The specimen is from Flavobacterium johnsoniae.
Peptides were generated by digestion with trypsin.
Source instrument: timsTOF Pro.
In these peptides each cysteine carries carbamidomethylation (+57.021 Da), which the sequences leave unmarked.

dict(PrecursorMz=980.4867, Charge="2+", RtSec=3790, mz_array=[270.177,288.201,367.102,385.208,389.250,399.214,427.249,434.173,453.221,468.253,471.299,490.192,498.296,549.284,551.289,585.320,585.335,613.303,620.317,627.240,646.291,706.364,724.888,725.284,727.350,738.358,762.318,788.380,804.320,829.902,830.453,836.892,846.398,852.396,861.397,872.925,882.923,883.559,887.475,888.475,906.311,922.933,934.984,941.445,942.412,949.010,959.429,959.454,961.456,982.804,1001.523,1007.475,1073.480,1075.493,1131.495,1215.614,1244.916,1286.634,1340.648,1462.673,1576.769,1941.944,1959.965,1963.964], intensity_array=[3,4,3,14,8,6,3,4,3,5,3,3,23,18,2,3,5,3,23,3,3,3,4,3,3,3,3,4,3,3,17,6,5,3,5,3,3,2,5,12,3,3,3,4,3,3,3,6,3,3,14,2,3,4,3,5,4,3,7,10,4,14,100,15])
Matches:
1) VVADISCDVNGPIACTIR [0.99]
Elemental formula: C81H138N24O28S2
Theoretical neutral mass: 1958.9554 Da
Error: +1.8 ppm
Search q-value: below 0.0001
Neutral mass: 1958.959 Da
Order not fixed by the main ion series: V1-A3, D8-V9, P12-I13, I17-R18
Peak assignments:
* 270.177 = b3
* 288.201 = y2
* 385.208 = b4
* 389.250 = y3
* 498.296 = b5
* 549.284 = y4
* 585.320 = b6
* 620.317 = y5
* 727.350 = b7-H2O
* 788.380 = y14 2+
* 830.453 = y7
* 836.892 = y15-H2O 2+
* 887.475 = y8
* 941.445 = b9-H2O
* 959.454 = b9
* 1001.523 = y9
* 1073.480 = b10
* 1215.614 = y11
* 1340.648 = b13
* 1462.673 = y13
* 1959.965 = p